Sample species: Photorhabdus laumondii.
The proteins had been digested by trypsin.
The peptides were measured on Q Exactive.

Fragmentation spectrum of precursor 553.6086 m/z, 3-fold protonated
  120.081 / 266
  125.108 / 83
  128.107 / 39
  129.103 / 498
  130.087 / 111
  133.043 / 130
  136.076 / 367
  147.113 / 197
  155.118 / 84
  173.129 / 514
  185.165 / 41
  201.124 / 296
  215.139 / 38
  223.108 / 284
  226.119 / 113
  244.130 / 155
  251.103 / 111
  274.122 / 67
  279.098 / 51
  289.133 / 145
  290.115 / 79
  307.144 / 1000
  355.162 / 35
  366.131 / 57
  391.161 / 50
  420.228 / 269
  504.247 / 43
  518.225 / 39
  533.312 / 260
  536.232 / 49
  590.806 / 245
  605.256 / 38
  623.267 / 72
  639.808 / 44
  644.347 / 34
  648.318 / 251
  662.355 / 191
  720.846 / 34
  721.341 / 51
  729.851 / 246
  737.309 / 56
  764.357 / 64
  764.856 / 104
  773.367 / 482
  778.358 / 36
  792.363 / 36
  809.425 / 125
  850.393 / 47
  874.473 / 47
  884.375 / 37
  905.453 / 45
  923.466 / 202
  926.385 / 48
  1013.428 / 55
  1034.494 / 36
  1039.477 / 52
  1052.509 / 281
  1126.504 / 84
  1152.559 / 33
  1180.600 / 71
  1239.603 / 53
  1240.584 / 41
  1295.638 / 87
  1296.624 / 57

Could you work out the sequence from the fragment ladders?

For the precursor at m/z 553.6086 in charge state 3+, the neutral mass is 1657.804 Da.

y series read C-terminus first; origin at water plus a proton (19.018):
y1 147.113: +128.095 = K
y2 307.144: +160.031 = C(+57.02)
y3 420.228: +113.084 = L/I
y4 533.312: +113.084 = L/I
y5 662.355: +129.043 = E
y6 809.425: +147.070 = F
y7 923.466: +114.041 = N
y8 1052.509: +129.043 = E
y9 1180.600: +128.091 = K
y10 1295.638: +115.038 = D
Gap between the last y ion and the whole peptide (MH+): 363.17 = residues not identified by this step

b series from the N-terminal end, starting value H+ (1.007):
b2 201.124: +200.117 = a gap, perhaps L/I + S, or T + V
b? 850.393: +649.269 = residues not identified by this step
b? 1126.504: +276.111 = a gap, perhaps E + F

Across the two ladders, b 201.124 to the complement of y 1295.638: 163.06 = Y

Partial sequence: (200.117 Da)YDKENFELLC[Carbamidomethyl]K. Mass does not tell L from I, so L stands for either.

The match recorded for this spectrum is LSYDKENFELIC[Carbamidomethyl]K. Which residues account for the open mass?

LS accounts for the 200.117 gap (calc. 200.116).
Total: 1657.802 Da calculated, 1657.804 Da from the precursor.

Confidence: very strong
Ions assigned: 307.144 -> y2 | 173.129 -> a2 | 129.103 -> y1-H2O | 773.367 -> y12(2+) | 136.076 -> immonium Y | 201.124 -> b2 | 223.108 -> internal-SY-CO | 1052.509 -> y8 | 420.228 -> y3 | 120.081 -> immonium F | 533.312 -> y4 | 648.318 -> y10(2+) | 729.851 -> y11(2+) | 590.806 -> y9(2+) | 923.466 -> y7 | 147.113 -> y1 | 662.355 -> y5 | 244.130 -> internal-DK | 289.133 -> y2-H2O | 133.043 -> immonium C(cam) | 809.425 -> y6 | 130.087 -> y1-NH3 | 251.103 -> internal-SY | 764.856 -> y12-NH3(2+) | 1295.638 -> y10 | 1126.504 -> b9 | 290.115 -> y2-NH3 | 1180.600 -> y9 | 274.122 -> internal-IC[Carbamidomethyl] | 764.357 -> y12-H2O(2+) | 366.131 -> internal-SYD | 1296.624 -> y10 13C | 721.341 -> y11-NH3(2+) | 279.098 -> internal-YD | 391.161 -> internal-ENF | 536.232 -> internal-YDKE | 850.393 -> b7 | 905.453 -> y7-H2O | 639.808 -> y10-NH3(2+) | 504.247 -> internal-NFEL | 1034.494 -> y8-H2O | 644.347 -> y5-H2O | 720.846 -> y11-H2O(2+)